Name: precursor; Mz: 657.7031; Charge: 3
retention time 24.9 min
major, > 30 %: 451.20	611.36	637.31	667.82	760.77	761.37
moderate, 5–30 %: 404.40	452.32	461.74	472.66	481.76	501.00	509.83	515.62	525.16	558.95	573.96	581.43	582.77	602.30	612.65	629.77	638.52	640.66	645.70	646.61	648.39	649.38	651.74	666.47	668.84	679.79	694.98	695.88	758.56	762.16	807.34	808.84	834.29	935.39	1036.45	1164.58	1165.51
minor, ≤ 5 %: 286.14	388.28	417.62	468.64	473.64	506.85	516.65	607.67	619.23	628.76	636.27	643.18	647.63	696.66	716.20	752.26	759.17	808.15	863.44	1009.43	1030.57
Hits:
1. [iTRAQ8plex]-GQSAWTTQGIWK[iTRAQ8plex]	0.99
Formula: C76[13C]14H139N23[15N]2O24
Intensity explained: 55%
Bonds covered: 6 of 11
Species: Saccharomyces cerevisiae
Assignments: 451.20 -> y1; 637.31 -> y2; 807.34 -> y4; 404.40 -> y4++; 648.39 -> b4; 834.29 -> b5; 1164.58 -> b8; 582.77 -> b8++; 611.36 -> b9++; 667.82 -> b10++; 761.37 -> b11++; 452.32 -> y1 13C; 808.15 -> y4 13C; 1165.51 -> b8 13C

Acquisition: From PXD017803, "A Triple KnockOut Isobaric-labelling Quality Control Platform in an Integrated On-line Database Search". The material is from Saccharomyces cerevisiae. The proteins were cleaved with trypsin. Fragmentation | CID. Expect fragment mass errors of up to 0.5 m/z.